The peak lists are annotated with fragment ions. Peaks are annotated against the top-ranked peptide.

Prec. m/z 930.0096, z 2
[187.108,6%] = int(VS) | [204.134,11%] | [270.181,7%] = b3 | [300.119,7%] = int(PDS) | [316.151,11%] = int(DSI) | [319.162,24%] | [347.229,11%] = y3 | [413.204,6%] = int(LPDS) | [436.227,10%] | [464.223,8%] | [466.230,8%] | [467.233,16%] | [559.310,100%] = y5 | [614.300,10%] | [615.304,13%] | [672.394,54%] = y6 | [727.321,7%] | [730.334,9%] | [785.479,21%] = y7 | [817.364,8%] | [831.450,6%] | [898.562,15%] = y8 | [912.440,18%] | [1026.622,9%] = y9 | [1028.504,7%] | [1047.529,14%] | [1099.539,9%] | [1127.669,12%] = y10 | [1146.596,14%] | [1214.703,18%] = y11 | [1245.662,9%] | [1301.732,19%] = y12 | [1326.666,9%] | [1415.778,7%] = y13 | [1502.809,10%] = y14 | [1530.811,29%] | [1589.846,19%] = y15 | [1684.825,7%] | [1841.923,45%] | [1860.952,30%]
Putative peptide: GLVSSNSSTQLILPDSIK, 99%
Chemical formula: C80H139N21O29; Bond coverage: 12 of 17; Protein match: SED5-binding protein 3 (SFB3, P38810); Organism: Saccharomyces cerevisiae; Measured neutral mass: 1858.005 Da; Residues whose order the peaks leave open: G1-V3, P14-D15, S16-K18

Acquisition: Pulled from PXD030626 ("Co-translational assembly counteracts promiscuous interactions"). Biological source: Saccharomyces cerevisiae. Recorded for this sample: material: affinity pull-down eluate. Proteins were digested with trypsin. Run on Orbitrap Fusion Lumos. The software merged each recognised isotope cluster into one peak at charge 1.